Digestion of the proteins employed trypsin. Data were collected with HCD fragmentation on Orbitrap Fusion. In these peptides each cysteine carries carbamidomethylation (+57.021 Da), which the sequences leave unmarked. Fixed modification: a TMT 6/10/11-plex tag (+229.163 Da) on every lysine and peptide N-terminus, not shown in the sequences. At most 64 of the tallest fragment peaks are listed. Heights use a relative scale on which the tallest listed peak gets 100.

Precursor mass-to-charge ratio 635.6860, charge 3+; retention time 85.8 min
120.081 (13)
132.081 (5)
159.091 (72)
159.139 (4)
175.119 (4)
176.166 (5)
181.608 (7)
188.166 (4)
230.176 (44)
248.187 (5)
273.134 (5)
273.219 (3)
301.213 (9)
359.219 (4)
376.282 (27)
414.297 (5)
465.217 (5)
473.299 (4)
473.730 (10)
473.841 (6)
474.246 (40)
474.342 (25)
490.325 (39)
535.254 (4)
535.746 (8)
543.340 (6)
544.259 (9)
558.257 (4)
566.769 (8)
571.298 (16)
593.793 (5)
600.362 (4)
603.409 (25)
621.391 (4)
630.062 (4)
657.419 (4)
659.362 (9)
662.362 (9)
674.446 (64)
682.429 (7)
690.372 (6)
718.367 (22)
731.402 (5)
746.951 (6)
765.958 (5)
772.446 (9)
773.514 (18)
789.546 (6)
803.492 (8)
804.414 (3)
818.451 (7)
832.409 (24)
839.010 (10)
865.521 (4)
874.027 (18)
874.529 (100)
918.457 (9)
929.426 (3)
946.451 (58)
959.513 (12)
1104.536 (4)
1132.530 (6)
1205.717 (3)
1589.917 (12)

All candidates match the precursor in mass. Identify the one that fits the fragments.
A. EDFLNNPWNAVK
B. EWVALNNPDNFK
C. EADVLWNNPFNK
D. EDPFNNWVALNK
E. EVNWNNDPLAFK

Result: D, EDPFNNWVALNK. Matched ions (b and y): 3 for A, 2 for B, 3 for C, 12 for D and 2 for E.

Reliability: 99%
Annotated peaks: 120.081 (immonium F); 159.091 (immonium W); 359.219 (b1); 376.282 (y1); 473.299 (y2-NH3); 474.246 (b2); 490.325 (y2); 571.298 (b3); 603.409 (y3); 657.419 (y4-NH3); 659.362 (y9-NH3++); 674.446 (y4); 690.372 (a4); 718.367 (b4); 773.514 (y5); 804.414 (a5); 832.409 (b5); 918.457 (a6); 929.426 (b6-NH3); 946.451 (b6); 1104.536 (a7); 1132.530 (b7)